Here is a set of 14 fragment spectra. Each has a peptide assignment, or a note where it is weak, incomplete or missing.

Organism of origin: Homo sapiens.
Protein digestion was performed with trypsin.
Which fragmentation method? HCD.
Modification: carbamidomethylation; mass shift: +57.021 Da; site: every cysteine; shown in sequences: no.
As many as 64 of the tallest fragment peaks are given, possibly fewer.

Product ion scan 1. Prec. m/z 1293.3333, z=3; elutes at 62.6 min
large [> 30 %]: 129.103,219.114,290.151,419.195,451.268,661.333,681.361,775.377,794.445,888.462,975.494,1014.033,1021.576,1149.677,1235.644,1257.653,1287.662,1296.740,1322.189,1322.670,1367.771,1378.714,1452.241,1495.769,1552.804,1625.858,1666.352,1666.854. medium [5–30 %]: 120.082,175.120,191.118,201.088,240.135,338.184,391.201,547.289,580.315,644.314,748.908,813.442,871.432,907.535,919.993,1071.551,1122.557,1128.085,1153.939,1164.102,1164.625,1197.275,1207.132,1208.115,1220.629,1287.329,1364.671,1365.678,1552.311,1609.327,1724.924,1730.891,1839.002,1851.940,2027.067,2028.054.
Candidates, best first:
#1 AFAEKNNLSFIETSALDSTNVEEAFKNILTEIYR	very high, 99%
Bond coverage: 31 of 33
Taxon: Homo sapiens
Fragment matches: {"y1": 175.120, "y2": 338.184, "y3": 451.268, "y4": 580.315, "y5": 681.361, "y6": 794.445, "y7": 907.535, "y8": 1021.576, "y9": 1149.677, "y10": 1296.740, "y11": 1367.771, "y12^2": 748.908, "y13": 1625.858, "y13^2": 813.442, "y14": 1724.924, "y15": 1839.002, "y15^2": 919.993, "y17": 2027.067, "y17^2": 1014.033, "y18^2": 1071.551, "y19^2": 1128.085, "y21^2": 1207.132, "y22^2": 1257.653, "y23^2": 1322.189, "y24^2": 1378.714, "y25^2": 1452.241, "y26^2": 1495.769, "y27^2": 1552.311, "y28^2": 1609.327, "y29^2": 1666.352, "y32^3": 1220.629, "b2": 219.114, "b3": 290.151, "b4": 419.195, "b5": 547.289, "b6": 661.333, "b7": 775.377, "b8": 888.462, "b9": 975.494, "b10": 1122.557, "b11": 1235.644, "b12": 1364.671, "b14": 1552.804, "b17": 1851.940, "b6-NH3": 644.314, "b8-NH3": 871.432, "a2": 191.118, "a4": 391.201, "prec-H2O^3": 1287.329, "prec-NH3^3": 1287.662, "int(AE)": 201.088, "imm F": 120.082, "b12 13C": 1365.678, "y29^2 13C": 1666.854, "y17 13C": 2028.054}

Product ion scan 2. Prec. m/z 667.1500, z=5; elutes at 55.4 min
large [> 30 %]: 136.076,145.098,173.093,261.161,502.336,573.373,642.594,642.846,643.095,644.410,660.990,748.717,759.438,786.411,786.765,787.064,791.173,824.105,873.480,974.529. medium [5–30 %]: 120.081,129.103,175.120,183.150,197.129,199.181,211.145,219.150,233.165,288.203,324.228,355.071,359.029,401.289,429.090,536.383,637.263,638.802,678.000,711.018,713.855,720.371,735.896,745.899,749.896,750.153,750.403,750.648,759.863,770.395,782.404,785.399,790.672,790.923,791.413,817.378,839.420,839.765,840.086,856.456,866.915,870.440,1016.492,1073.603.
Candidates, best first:
#1 TAYGPNGMNKMVINHLEKLFVTNDAATILR	high, 90%
Bond coverage: 11 of 29
Taxon: Homo sapiens
Fragment matches: {"y1": 175.120, "y2": 288.203, "y3": 401.289, "y4": 502.336, "y5": 573.373, "y6": 644.410, "y7": 759.438, "y8": 873.480, "y9": 974.529, "y10": 1073.603, "b2": 173.093, "y8-NH3": 856.456, "a2": 145.098, "int(LF-CO)": 233.165, "int(LF)": 261.161, "imm F": 120.081, "imm Y": 136.076}

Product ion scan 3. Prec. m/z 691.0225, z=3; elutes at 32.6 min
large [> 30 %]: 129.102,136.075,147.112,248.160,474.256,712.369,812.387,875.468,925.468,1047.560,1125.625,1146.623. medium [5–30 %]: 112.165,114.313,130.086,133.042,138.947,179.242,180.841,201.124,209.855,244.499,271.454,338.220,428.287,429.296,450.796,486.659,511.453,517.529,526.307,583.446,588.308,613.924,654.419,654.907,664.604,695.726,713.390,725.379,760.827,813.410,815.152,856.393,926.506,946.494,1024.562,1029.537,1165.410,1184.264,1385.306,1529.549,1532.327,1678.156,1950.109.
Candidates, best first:
#1 [Acetyl]-LARASGNYATVISHNPETK	high, 90%
Bond coverage: 7 of 18
Taxon: Homo sapiens
Fragment matches: {"y1": 147.112, "y2": 248.160, "y4": 474.256, "y5": 588.308, "y7": 812.387, "y8": 925.468, "b7": 712.369, "y1-H2O": 129.102, "y1-NH3": 130.086, "imm Y": 136.075}

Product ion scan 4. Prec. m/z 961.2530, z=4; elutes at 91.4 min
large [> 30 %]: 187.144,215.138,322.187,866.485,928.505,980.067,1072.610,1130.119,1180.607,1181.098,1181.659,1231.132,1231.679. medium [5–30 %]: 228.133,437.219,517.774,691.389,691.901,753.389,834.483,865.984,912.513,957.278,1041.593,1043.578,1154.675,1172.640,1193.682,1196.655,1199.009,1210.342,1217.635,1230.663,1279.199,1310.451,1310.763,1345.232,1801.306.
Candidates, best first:
#1 TIDDLKNQILNLTTDNANILLQIDN[Deamidated]ARLAADDFR	very low, 35%
#2 TIDDLKNQILNLTTDNAN[Deamidated]ILLQIDNARLAADDFR	very low, 10%
#3 TIDDLKNQILNLTTDN[Deamidated]ANILLQIDNARLAADDFR	very low, 10%
#4 none of these	low, 45%
Fragment matches under the best match: {"y2": 322.187, "y3": 437.219, "y9^2": 517.774, "y21^2": 1180.607, "y22^2": 1231.132, "b2": 215.138, "b12^2": 691.389, "a2": 187.144}

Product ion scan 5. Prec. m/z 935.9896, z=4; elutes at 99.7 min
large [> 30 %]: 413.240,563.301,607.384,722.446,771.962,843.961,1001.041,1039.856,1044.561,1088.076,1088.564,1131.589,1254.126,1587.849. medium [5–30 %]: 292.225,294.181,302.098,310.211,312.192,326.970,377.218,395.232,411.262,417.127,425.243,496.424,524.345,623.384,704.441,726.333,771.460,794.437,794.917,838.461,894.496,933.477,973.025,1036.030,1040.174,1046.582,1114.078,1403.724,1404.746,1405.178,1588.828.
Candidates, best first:
#1 VLPLTTPLVDGEDESSSGASVVAIDNKIEQAMDLVK	high, 90%
Bond coverage: 11 of 35
Taxon: Homo sapiens
Fragment matches: {"y8": 933.477, "y12": 1403.724, "y14": 1587.849, "y14^2": 794.437, "y15^2": 843.961, "y19^2": 1001.041, "y20^2": 1044.561, "y21^2": 1088.076, "y22^2": 1131.589, "b3": 310.211, "b5": 524.345, "b7": 722.446, "b28^2": 1404.746, "y20-NH3^2": 1036.030, "b6-H2O": 607.384, "b7-H2O": 704.441, "int(PLT-H2O)": 294.181, "int(DGE)": 302.098, "int(PLT)": 312.192, "int(TPLV)": 411.262, "int(PLTT)": 413.240, "int(DGED)": 417.127, "int(PLVD)": 425.243}

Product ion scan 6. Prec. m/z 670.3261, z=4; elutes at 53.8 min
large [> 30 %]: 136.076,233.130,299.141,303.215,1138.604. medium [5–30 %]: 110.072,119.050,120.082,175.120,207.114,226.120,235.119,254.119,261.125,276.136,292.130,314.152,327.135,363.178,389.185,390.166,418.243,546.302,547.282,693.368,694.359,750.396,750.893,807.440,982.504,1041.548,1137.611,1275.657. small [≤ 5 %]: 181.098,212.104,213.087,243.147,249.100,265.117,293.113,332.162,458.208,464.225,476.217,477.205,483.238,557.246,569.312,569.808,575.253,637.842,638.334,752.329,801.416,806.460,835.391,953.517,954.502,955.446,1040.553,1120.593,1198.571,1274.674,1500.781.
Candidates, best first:
#1 YYPYQSFQTPQHPSFLFQ[Deamidated]DKR	high, 90%
#2 YYPYQSFQTPQ[Deamidated]HPSFLFQDKR	very low, 10%
Bond coverage: 14 of 20
Taxon: Homo sapiens
Fragment matches under the best match: {"y1": 175.120, "y2": 303.215, "y3": 418.243, "y4": 547.282, "y5": 694.359, "y6": 807.440, "y7": 954.502, "y8": 1041.548, "y9": 1138.604, "y9^2": 569.808, "y10": 1275.657, "y10^2": 638.334, "y12": 1500.781, "y12^2": 750.893, "y13^2": 801.416, "y16^2": 982.504, "b2": 327.135, "b20^3": 835.391, "y9-H2O": 1120.593, "y11-H2O^2": 693.368, "a2": 299.141, "int(PQ)": 226.120, "int(YP-CO)": 233.130, "int(HP)": 235.119, "int(YP)": 261.125, "int(FQ)": 276.136, "int(YQ)": 292.130, "int(PSF-H2O)": 314.152, "int(PSF)": 332.162, "int(PQH)": 363.178, "int(PYQ)": 389.185, "int(PYQS)": 476.217, "imm H": 110.072, "imm F": 120.082, "imm Y": 136.076}

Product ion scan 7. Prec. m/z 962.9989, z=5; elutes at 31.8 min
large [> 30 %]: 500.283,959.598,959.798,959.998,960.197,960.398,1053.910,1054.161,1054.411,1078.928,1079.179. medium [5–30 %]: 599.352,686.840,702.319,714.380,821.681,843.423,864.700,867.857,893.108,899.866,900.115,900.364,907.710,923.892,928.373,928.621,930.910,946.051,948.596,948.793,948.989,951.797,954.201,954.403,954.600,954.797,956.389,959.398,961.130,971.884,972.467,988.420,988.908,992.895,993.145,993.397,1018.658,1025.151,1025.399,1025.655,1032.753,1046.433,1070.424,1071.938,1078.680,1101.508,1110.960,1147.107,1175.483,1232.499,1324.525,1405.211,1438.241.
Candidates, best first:
#1 KRKEEEEAEDKEDDEDKDEDEEDEEDKEEDEEEDVPGQAK	high, 90%
Bond coverage: 16 of 39
Taxon: Homo sapiens
Fragment matches: {"y5": 500.283, "y6": 599.352, "y7": 714.380, "y8": 843.423, "y9": 972.467, "y10": 1101.508, "y16^2": 923.892, "y21^2": 1232.499, "y29^3": 1147.107, "b11^2": 686.840, "b15^2": 930.910, "b16^2": 988.420, "b20^3": 821.681, "b21^3": 864.700, "b22^3": 907.710, "b23^3": 946.051, "b26^3": 1070.424, "prec-H2O^5": 959.398, "prec-NH3^5": 959.598, "prec-NH3^5 13C": 959.798, "prec-NH3^5 13C2": 959.998, "prec-NH3^5 13C3": 960.197}

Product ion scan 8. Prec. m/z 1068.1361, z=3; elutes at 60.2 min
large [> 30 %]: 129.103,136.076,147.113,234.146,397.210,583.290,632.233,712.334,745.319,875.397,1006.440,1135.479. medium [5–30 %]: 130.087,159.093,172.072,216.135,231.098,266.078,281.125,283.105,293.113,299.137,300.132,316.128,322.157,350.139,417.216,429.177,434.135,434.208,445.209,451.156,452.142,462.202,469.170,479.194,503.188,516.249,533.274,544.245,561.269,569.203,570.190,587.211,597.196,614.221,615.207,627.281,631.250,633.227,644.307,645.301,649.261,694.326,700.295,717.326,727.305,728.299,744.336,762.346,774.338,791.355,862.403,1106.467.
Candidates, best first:
#1 NGQEGYIPSNYVTEAEDSIEMYEWYSK	very high, 99%
Bond coverage: 13 of 26
Taxon: Homo sapiens
Fragment matches: {"y1": 147.113, "y2": 234.146, "y3": 397.210, "y4": 583.290, "y5": 712.334, "y6": 875.397, "y7": 1006.440, "y8": 1135.479, "b2": 172.072, "b3": 300.132, "b4": 429.177, "b6": 649.261, "b7": 762.346, "y1-H2O": 129.103, "y1-NH3": 130.087, "y2-H2O": 216.135, "y5-H2O": 694.326, "b3-NH3": 283.105, "b5-NH3": 469.170, "b6-H2O": 631.250, "b6-NH3": 632.233, "b7-H2O": 744.336, "b7-NH3": 745.319, "int(TE)": 231.098, "int(PSN-H2O)": 281.125, "int(YE)": 293.113, "int(PSN)": 299.137, "int(EW)": 316.128, "int(EGY)": 350.139, "int(PSNY)": 462.202, "int(YEW)": 479.194, "int(PSNYV)": 561.269, "imm Y": 136.076, "imm W": 159.093}

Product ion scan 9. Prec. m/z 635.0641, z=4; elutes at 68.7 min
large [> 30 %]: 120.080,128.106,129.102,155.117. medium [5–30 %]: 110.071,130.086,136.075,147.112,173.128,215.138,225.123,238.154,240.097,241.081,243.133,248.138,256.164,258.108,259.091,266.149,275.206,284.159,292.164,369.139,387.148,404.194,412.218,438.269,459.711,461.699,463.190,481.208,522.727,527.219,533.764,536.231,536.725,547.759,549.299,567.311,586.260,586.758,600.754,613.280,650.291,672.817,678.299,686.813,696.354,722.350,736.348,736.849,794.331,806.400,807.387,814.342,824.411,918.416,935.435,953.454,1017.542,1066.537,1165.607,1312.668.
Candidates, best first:
#1 [Acetyl]-LQQFFNHHMFVLEQEEYKK	very high, 99%
Bond coverage: 13 of 18
Fragment matches: {"y1": 147.112, "y2": 275.206, "y3": 438.269, "y4": 567.311, "y5": 696.354, "y6": 824.411, "y7": 953.454, "y8": 1066.537, "y9": 1165.607, "y10": 1312.668, "b2": 284.159, "b3": 412.218, "b8^2": 547.759, "b9^2": 613.280, "b10^2": 686.813, "b11^2": 736.348, "y1-H2O": 129.102, "y1-NH3": 130.086, "y4-H2O": 549.299, "y6-H2O": 806.400, "y6-NH3": 807.387, "y6-NH3^2": 404.194, "y7-H2O": 935.435, "b2-H2O": 266.149, "b10-NH3^2": 678.299, "a1": 128.106, "a2": 256.164, "int(LE-CO)": 215.138, "int(LE-H2O)": 225.123, "int(EQ-H2O)": 240.097, "int(EE-H2O)": 241.081, "int(LE)": 243.133, "int(EQ)": 258.108, "int(EE)": 259.091, "int(YK)": 292.164, "int(EQE-H2O)": 369.139, "int(EQE)": 387.148, "int(FNHH)": 536.231, "imm H": 110.071, "imm F": 120.080, "imm Y": 136.075, "b11^2 13C": 736.849}

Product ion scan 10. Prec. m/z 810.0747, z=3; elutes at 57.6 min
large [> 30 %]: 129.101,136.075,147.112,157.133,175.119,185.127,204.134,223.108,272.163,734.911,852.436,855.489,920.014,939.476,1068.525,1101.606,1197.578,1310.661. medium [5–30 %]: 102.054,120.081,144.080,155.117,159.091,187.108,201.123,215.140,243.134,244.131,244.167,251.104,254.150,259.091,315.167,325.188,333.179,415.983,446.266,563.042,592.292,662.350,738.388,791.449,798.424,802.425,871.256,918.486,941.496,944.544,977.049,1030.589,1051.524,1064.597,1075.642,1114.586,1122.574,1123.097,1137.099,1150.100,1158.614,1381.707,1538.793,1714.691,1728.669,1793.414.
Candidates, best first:
#1 LASYLDKVRALEESN[Deamidated]YELEGK	moderate, 80%
#2 LASYLDKVRALEESNYELEGK as its M+1 isotope	very low, 10%
Taxon: Homo sapiens
Fragment matches under the best match: {"y1": 147.112, "y2": 204.134, "y3": 333.179, "y4": 446.266, "y19^2": 1122.574, "b2": 185.127, "b3": 272.163, "b7": 791.449, "y1-H2O": 129.101, "y2-NH3": 187.108, "y3-H2O": 315.167, "b3-H2O": 254.150, "b16-H2O^2": 918.486, "a2": 157.133, "a3": 244.167, "imm E": 102.054, "imm Y": 136.075}

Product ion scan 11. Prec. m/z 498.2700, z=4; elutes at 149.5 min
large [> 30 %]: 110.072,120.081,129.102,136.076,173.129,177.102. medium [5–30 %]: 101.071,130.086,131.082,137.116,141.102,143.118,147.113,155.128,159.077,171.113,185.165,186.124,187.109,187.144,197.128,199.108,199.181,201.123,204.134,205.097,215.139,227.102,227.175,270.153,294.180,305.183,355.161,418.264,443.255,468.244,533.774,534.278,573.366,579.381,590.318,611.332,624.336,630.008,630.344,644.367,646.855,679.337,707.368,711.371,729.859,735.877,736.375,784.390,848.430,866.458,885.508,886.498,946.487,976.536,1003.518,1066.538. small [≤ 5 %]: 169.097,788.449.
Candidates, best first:
#1 TGTYRQLFHPEQLITGK as its M+1 isotope	high, 90%
Bond coverage: 9 of 16
Fragment matches: {"y1": 147.113, "y2": 204.134, "y3": 305.183, "y4": 418.264, "y7": 788.449, "y8": 885.508, "y8^2": 443.255, "y16^3": 630.008, "b2": 159.077, "b12^2": 729.859, "y1-H2O": 129.102, "y1-NH3": 130.086, "y2-H2O": 186.124, "y2-NH3": 187.109, "y4-NH3^2": 201.123, "a2": 131.082, "int(IT-CO)": 187.144, "int(IT-H2O)": 197.128, "int(PE-CO)": 199.108, "int(LI-CO)": 199.181, "int(IT)": 215.139, "int(PE)": 227.102, "int(LI)": 227.175, "int(PEQ)": 355.161, "int(PEQL)": 468.244, "imm Q": 101.071, "imm H": 110.072, "imm F": 120.081, "imm Y": 136.076, "y16^3 13C": 630.344}

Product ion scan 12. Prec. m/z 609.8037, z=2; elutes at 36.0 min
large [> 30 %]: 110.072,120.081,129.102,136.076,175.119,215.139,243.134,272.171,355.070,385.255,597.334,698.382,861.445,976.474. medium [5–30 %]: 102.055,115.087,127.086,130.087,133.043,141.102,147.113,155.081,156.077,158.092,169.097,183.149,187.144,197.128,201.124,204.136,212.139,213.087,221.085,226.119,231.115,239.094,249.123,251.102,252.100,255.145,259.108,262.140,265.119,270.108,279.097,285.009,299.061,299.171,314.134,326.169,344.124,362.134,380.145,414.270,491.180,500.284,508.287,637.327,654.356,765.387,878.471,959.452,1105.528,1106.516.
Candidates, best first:
#1 IEN[Deamidated]YTPDLPR	very high, 99%
Bond coverage: 8 of 9
Taxon: Homo sapiens
Fragment matches: {"y1": 175.119, "y2": 272.171, "y3": 385.255, "y4": 500.284, "y5": 597.334, "y5^2": 299.171, "y6": 698.382, "y7": 861.445, "y8": 976.474, "b2": 243.134, "y1-NH3": 158.092, "y2-NH3": 255.145, "y8-NH3": 959.452, "a2": 215.139, "int(PD)": 213.087, "int(N[Deamidated]Y-CO)": 251.102, "int(YT)": 265.119, "int(N[Deamidated]Y)": 279.097, "int(TPD)": 314.134, "int(PDL)": 326.169, "int(N[Deamidated]YT-H2O)": 362.134, "int(N[Deamidated]YT)": 380.145, "imm E": 102.055, "imm Y": 136.076}

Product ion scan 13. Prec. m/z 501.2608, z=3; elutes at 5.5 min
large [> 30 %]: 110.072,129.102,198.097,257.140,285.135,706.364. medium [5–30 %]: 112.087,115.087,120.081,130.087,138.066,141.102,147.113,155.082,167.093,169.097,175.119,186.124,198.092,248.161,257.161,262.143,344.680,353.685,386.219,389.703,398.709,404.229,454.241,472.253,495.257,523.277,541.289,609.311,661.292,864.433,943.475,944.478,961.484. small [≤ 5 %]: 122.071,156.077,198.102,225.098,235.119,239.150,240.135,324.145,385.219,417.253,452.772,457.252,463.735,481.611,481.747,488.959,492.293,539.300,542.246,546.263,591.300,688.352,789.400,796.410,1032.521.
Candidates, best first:
#1 HFGKAPGTPHSHTK	very high, 99%
Bond coverage: 10 of 13
Taxon: Homo sapiens
Fragment matches: {"y1": 147.113, "y2": 248.161, "y3": 385.219, "y4": 472.253, "y5": 609.311, "y6": 706.364, "y6^2": 353.685, "y8": 864.433, "y9": 961.484, "y10": 1032.521, "b2": 285.135, "b5": 541.289, "b8": 796.410, "b8^2": 398.709, "y1-H2O": 129.102, "y1-NH3": 130.087, "y4-H2O": 454.241, "y5-H2O": 591.300, "y6-H2O": 688.352, "y6-H2O^2": 344.680, "y7-H2O": 789.400, "y9-H2O": 943.475, "b3-H2O": 324.145, "b5-H2O": 523.277, "b5-H2O^2": 262.143, "b8-H2O^2": 389.703, "a2": 257.140, "prec-H2O^3": 495.257, "int(AP-CO)": 141.102, "int(PG)": 155.082, "int(AP)": 169.097, "int(GK)": 186.124, "int(HS)": 225.098, "int(PH)": 235.119, "int(GKA)": 257.161, "int(FGKA)": 404.229, "imm H": 110.072, "imm F": 120.081}

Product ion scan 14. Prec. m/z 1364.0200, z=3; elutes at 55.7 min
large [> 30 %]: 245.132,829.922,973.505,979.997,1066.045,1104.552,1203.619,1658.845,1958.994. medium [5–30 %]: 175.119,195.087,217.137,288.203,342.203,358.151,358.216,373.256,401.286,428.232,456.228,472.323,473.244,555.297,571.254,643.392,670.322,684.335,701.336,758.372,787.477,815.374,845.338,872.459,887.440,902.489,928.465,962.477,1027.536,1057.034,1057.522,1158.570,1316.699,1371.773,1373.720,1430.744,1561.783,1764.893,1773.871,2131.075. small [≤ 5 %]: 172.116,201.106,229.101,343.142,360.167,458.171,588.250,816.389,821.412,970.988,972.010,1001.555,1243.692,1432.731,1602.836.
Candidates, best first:
#1 [Carbamyl]-TIADIIRTCLGPKSMMKMLLDPMGGIVMTNDGNAILR	high, 90%
Bond coverage: 16 of 36
Taxon: Homo sapiens
Fragment matches: {"y1": 175.119, "y2": 288.203, "y3": 401.286, "y4": 472.323, "y6": 643.392, "y8": 872.459, "y9": 973.505, "y10": 1104.552, "y11": 1203.619, "y12": 1316.699, "y13": 1373.720, "y14": 1430.744, "y15": 1561.783, "y16": 1658.845, "y16^2": 829.922, "y17": 1773.871, "y17^2": 887.440, "y20": 2131.075, "y20^2": 1066.045, "y16-NH3^2": 821.412, "y20-H2O^2": 1057.034, "y20-NH3^2": 1057.522, "b17-NH3^2": 972.010, "int(PM-CO)": 201.106, "int(ML-CO)": 217.137, "int(PM)": 229.101, "int(ML)": 245.132, "int(DII)": 342.203, "int(PMGG)": 343.142, "int(MLL)": 358.216, "int(PMGGI)": 456.228, "int(MLLD)": 473.244, "int(PMGGIV)": 555.297}